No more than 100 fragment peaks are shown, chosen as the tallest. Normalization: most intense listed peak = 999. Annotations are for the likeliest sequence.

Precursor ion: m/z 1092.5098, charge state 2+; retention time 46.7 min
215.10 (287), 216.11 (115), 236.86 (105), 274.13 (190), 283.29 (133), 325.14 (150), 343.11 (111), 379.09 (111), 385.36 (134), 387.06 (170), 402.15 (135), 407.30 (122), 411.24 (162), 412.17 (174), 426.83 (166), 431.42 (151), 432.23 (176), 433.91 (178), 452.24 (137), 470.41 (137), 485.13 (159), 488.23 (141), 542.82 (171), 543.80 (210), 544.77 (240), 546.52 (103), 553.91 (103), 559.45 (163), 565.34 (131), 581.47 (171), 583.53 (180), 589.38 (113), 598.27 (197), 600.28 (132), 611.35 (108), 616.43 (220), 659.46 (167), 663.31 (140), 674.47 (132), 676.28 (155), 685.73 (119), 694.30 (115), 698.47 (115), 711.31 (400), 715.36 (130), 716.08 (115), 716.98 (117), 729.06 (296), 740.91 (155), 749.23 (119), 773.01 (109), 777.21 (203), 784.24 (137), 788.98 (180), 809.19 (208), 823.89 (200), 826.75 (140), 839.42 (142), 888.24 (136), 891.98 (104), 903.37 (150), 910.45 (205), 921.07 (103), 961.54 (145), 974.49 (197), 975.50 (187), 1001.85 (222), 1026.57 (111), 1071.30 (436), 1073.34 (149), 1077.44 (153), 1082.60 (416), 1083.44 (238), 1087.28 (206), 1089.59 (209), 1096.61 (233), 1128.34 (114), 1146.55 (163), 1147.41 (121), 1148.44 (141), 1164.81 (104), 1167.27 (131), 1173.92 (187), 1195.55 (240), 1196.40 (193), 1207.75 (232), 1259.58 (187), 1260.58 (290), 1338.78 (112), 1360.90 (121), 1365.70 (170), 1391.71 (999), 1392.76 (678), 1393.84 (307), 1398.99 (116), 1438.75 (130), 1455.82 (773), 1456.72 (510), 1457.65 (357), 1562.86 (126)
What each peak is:
215.10 → b2
343.11 → b3
559.45 → b5
598.27 → b6-H2O
600.28 → y4
616.43 → b6
711.31 → b7-H2O
903.37 → y7
974.49 → y8
1089.59 → y9
1146.55 → y10
1147.41 → y10 isotope
1259.58 → y11
1438.75 → y13-NH3
1455.82 → y13
1456.72 → y13 isotope
Best candidate: TLQSEGLPVLGDASESDYM(ox)R
Probability correct: 0.99
Mods: oxidation on M19
Chemical formula: C91H146N24O36S
Monoisotopic mass: 2183.0052 Da
Backbone bonds with an ion: 11 of 19
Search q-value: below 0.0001
Neutral mass: 2183.005 Da

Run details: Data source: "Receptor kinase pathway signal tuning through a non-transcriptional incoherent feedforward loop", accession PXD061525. Sampled organism(s): Arabidopsis thaliana. Conditions of this sample: treatment: CLE45 peptide; material: roots; dose: 20 nM; time: 3 h treatment; extract: anti-GFP immunoprecipitate, gel lane 15-250 kDa. The peptides come from proteins digested with trypsin. Tandem mass spectra were obtained on Orbitrap Fusion. Low-resolution MS/MS; allow 0.5 m/z on fragment masses.